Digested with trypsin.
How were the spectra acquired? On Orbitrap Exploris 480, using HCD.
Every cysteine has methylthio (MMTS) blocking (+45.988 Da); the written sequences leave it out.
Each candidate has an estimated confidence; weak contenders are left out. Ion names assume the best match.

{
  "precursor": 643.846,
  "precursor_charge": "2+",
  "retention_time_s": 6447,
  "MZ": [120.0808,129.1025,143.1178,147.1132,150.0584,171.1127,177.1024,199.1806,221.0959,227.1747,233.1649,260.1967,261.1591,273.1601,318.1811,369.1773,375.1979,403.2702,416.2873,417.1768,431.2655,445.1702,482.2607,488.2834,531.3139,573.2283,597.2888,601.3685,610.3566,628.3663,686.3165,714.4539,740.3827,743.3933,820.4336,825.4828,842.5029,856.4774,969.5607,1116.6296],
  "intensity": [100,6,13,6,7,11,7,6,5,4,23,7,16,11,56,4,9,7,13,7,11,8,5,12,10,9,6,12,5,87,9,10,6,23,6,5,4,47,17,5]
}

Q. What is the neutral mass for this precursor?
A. From (m/z − 1.00728) × 2 we get 1285.677 Da.

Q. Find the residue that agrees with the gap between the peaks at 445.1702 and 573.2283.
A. Observed 128.0581, residue mass 128.0586, matched to glutamine (Q).

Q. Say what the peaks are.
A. 147.1132: y1 +K, 261.1591: y2 +N, 375.1979: y3 +N, 488.2834: y4 +L, 601.3685: y5 +L, 714.4539: y6 +L, 842.5029: y7 +Q, 445.1702: b4, 573.2283: b5 +Q, 686.3165: b6 +L, 129.1025: y1-H2O, 825.4828: y7-NH3, 417.1768: a4, 120.0808: immonium F

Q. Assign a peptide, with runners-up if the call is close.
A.
1) (pyro)-QEGFQLLLNNK	99%

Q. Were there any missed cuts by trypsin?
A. None were missed.

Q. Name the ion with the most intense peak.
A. m/z 120.0808, ion immonium F, the immonium ion of phenylalanine.

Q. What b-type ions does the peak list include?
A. b4, b5 and b6.

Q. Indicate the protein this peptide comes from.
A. Regulator of microtubule dynamics protein 3 (Rmdn3, Q66H15), residues 258 to 268.